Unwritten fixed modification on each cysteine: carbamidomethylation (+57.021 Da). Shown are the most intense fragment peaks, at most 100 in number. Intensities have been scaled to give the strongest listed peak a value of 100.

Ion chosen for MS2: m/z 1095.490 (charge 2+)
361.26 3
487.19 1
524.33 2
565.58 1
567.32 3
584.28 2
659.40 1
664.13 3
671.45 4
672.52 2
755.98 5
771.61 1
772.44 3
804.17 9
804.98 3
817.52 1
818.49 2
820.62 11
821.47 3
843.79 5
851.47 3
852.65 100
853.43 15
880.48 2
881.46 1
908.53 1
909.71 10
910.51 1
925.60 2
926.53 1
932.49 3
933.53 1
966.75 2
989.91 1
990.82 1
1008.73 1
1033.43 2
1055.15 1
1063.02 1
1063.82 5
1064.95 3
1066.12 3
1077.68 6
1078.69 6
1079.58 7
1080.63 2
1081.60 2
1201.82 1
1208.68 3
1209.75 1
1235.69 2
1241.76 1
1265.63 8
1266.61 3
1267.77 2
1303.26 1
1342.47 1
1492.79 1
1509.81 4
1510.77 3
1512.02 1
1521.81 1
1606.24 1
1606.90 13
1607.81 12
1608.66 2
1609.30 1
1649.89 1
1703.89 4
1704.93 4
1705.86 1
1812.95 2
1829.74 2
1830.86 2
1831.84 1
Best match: AWDNPPPFGEFNM[Oxidation]FYSVR
Probability correct: 99%
Other possibilities: none in contention
Molecular formula: C103H136N24O28S; Calculated monoisotopic mass: 2188.9677 Da; Matched intensity: 61%; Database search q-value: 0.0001; Protein match: Large ribosomal subunit protein uL3m (Tb03.5L5.850, Q580R4); Protein's organism: Trypanosoma brucei
Annotated peaks: y(3) 361.26, y(4) 524.33, b(5)-17 567.32, y(5) 671.45, y(5) 13C 672.52, y(13)^2 804.17, y(6) 818.49, y(14)^2 852.65, y(15)^2 909.71, y(7) 932.49, y(7) 13C 933.53, y(8) 1079.58, y(8) 13C 1080.63, y(9) 1208.68, y(9) 13C 1209.75, y(10) 1265.63, y(10) 13C 1266.61, y(12) 1509.81, y(12) 13C 1510.77, y(13) 1606.90, y(13) 13C 1607.81, y(14) 1703.89, y(14) 13C 1704.93

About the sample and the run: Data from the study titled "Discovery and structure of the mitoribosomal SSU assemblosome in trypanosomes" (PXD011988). Species of origin: Trypanosoma brucei brucei TREU927. Sample details: strain: TREU927; material: affinity-purified mitoribosomal small subunit assembly intermediate. Enzyme: trypsin. The peptides were measured on LTQ Orbitrap Elite. Fragment m/z values are accurate only to about 0.5.